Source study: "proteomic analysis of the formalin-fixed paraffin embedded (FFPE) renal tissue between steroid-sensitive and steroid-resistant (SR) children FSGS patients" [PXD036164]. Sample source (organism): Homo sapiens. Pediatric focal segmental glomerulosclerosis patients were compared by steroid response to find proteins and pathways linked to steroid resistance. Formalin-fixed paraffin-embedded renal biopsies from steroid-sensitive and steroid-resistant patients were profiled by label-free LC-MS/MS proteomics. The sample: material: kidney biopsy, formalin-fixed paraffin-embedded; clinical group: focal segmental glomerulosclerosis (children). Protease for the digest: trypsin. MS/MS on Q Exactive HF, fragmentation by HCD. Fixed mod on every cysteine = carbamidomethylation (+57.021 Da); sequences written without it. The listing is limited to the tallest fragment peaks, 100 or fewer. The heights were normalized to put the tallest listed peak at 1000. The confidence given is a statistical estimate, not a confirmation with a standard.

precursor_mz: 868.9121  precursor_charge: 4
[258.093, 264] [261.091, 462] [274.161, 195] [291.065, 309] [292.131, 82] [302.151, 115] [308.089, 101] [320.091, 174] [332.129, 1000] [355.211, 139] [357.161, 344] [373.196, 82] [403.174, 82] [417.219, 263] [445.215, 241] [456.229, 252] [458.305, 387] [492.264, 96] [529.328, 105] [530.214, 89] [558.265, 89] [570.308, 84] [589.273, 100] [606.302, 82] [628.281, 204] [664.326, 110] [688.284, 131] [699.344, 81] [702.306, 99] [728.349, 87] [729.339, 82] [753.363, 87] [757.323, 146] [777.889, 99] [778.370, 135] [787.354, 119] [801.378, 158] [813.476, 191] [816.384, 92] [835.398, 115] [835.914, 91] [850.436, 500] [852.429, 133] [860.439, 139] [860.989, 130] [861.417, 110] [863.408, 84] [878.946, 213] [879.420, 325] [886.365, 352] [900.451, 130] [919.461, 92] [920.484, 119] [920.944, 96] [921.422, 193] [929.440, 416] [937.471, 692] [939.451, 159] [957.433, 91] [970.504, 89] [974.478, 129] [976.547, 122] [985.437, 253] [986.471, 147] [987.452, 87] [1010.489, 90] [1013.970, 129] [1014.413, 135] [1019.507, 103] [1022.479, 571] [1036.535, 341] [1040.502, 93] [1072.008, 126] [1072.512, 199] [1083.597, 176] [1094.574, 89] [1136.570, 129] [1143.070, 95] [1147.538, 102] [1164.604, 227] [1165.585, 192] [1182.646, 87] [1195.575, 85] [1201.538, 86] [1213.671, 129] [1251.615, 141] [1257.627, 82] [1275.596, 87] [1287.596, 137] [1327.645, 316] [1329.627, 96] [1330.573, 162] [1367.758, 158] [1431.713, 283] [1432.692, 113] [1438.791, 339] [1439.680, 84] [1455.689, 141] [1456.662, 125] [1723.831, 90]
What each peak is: none made
Assignment: no confident match
Precursor neutral mass: 3471.619 Da